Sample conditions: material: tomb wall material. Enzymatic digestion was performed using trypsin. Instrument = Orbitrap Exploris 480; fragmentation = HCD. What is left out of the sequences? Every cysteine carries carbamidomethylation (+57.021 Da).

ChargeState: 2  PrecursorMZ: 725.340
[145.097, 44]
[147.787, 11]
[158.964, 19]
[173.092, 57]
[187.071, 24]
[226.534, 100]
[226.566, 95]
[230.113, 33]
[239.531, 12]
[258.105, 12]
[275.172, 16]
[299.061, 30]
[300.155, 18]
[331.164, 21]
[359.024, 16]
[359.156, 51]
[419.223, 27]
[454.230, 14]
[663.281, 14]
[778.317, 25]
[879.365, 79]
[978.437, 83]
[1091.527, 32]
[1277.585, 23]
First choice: TAGEIVTDEDGSGAK 99%
Modified residues: none
Molecular formula: C58H96N16O27
Theoretical neutral mass: 1448.6631 Da
Intensity explained: 61%
Cleavages seen: 8 of 14
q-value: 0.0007
Order not shown by the fragments: T1-A2, D8-D10, G11-S12, G13-K15
Fragment assignments: 978.437 y10, 879.365 y9, 173.092 b2, 359.156 b4, 145.097 a2, 230.113 b3, 1091.527 y11, 419.223 y5, 778.317 y8, 187.071 internal-GE, 1277.585 y13, 300.155 internal-GEI, 275.172 y3, 454.230 b5-H2O